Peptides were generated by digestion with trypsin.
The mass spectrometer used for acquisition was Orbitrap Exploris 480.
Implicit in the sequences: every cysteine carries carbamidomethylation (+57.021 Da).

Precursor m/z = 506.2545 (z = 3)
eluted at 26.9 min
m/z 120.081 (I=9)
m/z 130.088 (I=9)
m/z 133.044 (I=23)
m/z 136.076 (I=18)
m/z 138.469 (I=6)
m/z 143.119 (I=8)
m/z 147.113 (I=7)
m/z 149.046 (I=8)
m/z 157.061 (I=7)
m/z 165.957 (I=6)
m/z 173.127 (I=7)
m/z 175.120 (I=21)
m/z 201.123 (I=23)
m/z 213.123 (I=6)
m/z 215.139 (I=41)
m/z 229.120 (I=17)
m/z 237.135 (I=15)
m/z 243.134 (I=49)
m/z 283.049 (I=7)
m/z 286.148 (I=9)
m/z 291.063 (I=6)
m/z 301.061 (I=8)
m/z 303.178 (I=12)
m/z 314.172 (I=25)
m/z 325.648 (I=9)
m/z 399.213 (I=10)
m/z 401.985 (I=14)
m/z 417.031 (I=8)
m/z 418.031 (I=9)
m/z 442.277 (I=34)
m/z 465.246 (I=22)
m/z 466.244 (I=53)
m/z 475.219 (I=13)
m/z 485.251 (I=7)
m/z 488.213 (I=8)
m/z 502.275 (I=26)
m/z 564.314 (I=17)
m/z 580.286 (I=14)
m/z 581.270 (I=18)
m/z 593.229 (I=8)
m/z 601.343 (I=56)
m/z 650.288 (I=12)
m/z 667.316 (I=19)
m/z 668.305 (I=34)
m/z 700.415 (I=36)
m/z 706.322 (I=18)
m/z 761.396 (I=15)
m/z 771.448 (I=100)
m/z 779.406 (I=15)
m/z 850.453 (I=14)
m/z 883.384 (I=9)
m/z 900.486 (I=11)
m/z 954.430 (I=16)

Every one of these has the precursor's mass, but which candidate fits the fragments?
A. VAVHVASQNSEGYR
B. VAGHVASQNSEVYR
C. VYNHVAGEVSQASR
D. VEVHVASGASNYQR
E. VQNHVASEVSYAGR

Final answer: D, VEVHVASGASNYQR. Matched b and y ions: 1 for A, 1 for B, 2 for C, 10 for D and 3 for E.

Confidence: very high
Matched peaks: y_1 at 175.120, y_2 at 303.178, y_3 at 466.244, y_4 at 580.286, y_5 at 667.316, b_2 at 229.120, b_4 at 465.246, b_5 at 564.314, b_8 at 779.406, b_9 at 850.453, y_2-NH3 at 286.148, y_5-NH3 at 650.288, y_5-NH3²⁺ at 325.648, b_8-H2O at 761.396, a_2 at 201.123, imm(Y) at 136.076